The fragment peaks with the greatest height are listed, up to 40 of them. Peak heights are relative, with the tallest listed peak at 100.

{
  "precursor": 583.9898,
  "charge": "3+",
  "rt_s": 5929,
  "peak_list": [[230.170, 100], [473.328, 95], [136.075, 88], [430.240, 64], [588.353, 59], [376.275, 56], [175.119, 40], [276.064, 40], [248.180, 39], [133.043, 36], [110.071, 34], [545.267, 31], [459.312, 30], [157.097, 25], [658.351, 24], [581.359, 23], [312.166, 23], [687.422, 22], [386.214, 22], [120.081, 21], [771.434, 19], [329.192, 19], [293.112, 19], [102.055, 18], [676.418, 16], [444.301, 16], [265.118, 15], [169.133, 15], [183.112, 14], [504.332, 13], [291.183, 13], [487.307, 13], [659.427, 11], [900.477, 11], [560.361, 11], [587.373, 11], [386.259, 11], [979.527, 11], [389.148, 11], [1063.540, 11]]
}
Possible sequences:
1. TK[+229.1629]EVYELLDTPGR, secure
PTMs: a TMT 6/10/11-plex tag on K2; Bond coverage: 10 of 12; Species: Mus musculus; Precursor neutral mass: 1748.948 Da; Stretches of unproven order: T1-K2, P11-G12
Annotation:
m/z 102.055: Imm-E
m/z 136.075: Imm-Y
m/z 175.119: y1
m/z 230.170: cleaved tag
m/z 265.118: int. YE-CO
m/z 293.112: int. YE
m/z 312.166: y3-NH3
m/z 329.192: y3
m/z 430.240: y4
m/z 459.312: b2
m/z 487.307: int. K[+229.1629]E
m/z 545.267: y5
m/z 560.361: a3
m/z 588.353: b3
m/z 658.351: y6
m/z 659.427: a4
m/z 687.422: b4
m/z 771.434: y7
m/z 900.477: y8
m/z 979.527: b6
m/z 1063.540: y9

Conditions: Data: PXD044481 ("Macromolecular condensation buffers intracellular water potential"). Species: Mus musculus. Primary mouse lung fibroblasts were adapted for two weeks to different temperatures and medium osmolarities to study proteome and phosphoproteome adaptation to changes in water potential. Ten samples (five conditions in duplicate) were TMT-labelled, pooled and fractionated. Sample conditions: material: primary lung fibroblasts; tmt channels: control, hypoosmotic, hyperosmotic, low temperature, high temperature (duplicates) mixed in one run. The peptides come from proteins digested with trypsin. The instrument in this experiment was Q Exactive; ions were fragmented by HCD.